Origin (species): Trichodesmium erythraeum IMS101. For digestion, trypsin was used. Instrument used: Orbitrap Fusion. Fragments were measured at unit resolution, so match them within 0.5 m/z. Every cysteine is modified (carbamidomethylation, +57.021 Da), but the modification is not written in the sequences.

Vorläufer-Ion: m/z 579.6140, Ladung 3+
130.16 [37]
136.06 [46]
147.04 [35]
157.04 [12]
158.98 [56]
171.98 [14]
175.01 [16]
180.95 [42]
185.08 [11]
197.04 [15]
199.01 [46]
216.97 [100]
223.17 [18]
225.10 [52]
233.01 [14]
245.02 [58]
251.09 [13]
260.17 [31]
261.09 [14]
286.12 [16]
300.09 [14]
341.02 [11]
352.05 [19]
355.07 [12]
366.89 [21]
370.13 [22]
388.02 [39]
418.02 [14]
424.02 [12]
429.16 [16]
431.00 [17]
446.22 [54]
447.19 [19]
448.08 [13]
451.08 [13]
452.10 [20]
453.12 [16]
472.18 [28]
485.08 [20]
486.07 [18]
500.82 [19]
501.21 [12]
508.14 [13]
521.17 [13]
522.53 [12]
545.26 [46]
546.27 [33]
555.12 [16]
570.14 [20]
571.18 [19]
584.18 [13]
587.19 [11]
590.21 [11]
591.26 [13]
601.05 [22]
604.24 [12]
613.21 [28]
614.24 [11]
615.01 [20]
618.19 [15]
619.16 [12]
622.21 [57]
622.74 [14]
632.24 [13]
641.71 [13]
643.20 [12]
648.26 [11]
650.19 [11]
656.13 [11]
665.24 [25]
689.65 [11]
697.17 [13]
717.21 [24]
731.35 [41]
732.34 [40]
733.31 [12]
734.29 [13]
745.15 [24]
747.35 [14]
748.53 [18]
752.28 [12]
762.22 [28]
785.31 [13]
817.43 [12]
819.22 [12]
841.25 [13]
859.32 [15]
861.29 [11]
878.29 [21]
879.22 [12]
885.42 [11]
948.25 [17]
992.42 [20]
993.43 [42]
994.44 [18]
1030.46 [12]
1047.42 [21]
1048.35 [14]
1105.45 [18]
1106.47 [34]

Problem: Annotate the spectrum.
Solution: 136.06 (imm Y); 147.04 (y1+); 158.98 (imm W); 216.97 (a2+); 245.02 (b2+); 260.17 (y2+); 429.16 (y3-NH3+); 446.22 (y3+); 447.19 (y3+ iso1); 545.26 (y4+); 622.21 (y10++); 632.24 (b5+); 665.24 (y11++); 731.35 (y6+); 841.25 (b7-H2O+); 859.32 (b7+); 992.42 (y8+)

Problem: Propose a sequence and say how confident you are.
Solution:
- DEYSHLNFGEVWLK	0.99

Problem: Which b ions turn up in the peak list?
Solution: b2, b5 and b7.

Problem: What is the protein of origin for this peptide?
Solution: Aldehyde decarbonylase (Tery_2280, Q112R8), residues 163 to 176.